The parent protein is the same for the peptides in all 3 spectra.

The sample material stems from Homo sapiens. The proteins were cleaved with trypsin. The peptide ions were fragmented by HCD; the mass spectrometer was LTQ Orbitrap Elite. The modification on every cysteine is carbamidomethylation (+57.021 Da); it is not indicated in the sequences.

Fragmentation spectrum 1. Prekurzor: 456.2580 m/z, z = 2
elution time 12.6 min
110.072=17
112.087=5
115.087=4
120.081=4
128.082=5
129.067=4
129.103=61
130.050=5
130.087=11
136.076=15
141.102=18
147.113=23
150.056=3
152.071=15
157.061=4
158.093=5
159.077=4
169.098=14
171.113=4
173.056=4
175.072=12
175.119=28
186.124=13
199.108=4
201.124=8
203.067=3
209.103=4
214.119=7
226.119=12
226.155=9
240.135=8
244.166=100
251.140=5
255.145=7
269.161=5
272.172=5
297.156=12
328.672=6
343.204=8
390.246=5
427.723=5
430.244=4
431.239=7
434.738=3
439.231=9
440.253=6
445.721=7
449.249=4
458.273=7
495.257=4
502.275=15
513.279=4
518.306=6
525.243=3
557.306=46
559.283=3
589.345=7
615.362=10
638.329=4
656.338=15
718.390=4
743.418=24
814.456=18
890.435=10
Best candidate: PAGAIAGAQR, 99%
Ions assigned:
175.119: y1
431.239: y4
502.275: y5
615.362: y6
743.418: y8
814.456: y9
169.098: b2
226.119: b3
297.156: b4
158.093: y1-NH3
141.102: a2
269.161: a4
112.087: immonium R-NH3

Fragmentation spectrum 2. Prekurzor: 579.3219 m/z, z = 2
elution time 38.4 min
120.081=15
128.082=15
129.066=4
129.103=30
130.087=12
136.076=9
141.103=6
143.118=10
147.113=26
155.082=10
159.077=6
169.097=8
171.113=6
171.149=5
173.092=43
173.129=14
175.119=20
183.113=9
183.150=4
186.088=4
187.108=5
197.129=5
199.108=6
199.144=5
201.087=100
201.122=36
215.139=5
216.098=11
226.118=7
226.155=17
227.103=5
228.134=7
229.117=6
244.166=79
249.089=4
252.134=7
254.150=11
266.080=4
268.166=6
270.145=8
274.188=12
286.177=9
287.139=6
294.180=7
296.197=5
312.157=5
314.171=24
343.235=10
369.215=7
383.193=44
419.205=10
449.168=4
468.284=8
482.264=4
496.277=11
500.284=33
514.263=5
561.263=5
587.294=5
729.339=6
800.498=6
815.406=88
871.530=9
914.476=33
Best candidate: FRDPALDVPK, 99%
Ions assigned:
147.113: y1
244.166: y2
343.235: y3
286.177: y5^2
419.205: b3
587.294: b5
815.406: b7
914.476: b8
129.103: y1-H2O
130.087: y1-NH3
226.155: y2-H2O
312.157: int. DVP
496.277: int. PALDV
120.081: immonium F

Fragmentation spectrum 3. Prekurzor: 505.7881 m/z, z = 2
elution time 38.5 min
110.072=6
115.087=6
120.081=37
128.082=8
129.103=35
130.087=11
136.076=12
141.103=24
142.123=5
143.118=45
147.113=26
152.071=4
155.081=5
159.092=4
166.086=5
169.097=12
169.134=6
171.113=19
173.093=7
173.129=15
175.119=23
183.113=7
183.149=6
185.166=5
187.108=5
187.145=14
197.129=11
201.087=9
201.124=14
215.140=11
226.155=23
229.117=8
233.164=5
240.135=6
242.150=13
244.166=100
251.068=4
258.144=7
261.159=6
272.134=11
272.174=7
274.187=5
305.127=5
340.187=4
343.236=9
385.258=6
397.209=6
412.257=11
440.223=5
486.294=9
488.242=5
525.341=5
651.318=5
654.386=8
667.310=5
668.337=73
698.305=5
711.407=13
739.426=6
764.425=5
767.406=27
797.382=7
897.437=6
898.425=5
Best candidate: RDPALDVPK, 99%
Ions assigned:
147.113: y1
244.166: y2
343.236: y3
739.426: y7
272.134: b2
440.223: b4
668.337: b6
767.406: b7
129.103: y1-H2O
130.087: y1-NH3
226.155: y2-H2O
651.318: b6-NH3
397.209: int. DPAL

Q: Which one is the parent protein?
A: Inhibitor of nuclear factor kappa-B kinase subunit epsilon (IKBKE, Q14164).

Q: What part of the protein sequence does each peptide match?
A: PAGAIAGAQR (242-251), FRDPALDVPK (392-401), RDPALDVPK (393-401).

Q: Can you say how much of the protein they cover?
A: The protein has 716 residues and they cover 20 of them (3%).